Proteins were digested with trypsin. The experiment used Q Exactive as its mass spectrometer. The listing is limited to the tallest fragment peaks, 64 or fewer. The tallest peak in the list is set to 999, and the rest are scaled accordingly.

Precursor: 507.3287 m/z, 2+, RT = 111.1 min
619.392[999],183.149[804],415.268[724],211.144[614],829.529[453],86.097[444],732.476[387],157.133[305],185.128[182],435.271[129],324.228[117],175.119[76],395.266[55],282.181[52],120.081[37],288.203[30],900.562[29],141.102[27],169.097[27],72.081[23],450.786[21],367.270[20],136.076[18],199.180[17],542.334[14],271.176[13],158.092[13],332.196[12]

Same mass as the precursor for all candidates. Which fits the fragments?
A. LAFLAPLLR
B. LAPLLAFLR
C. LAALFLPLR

Candidate B, LAPLLAFLR. Series b and y, matched ions: 8 for A, 12 for B and 7 for C.

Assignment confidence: high, 99%
Ion assignments:
- immonium L/I, 86.10
- immonium F, 120.08
- int AP-CO, 141.10
- a2, 157.13
- y1-NH3, 158.09
- int AP, 169.10
- y1, 175.12
- int PL-CO, 183.15
- b2, 185.13
- int PL, 211.14
- y2-NH3, 271.18
- b3, 282.18
- y2, 288.20
- int PLL, 324.23
- int LAF, 332.20
- a4, 367.27
- b4, 395.27
- y7++, 415.27
- y3, 435.27
- y8++, 450.79
- int PLLAF, 542.33
- y5, 619.39
- y6, 732.48
- y7, 829.53
- y8, 900.56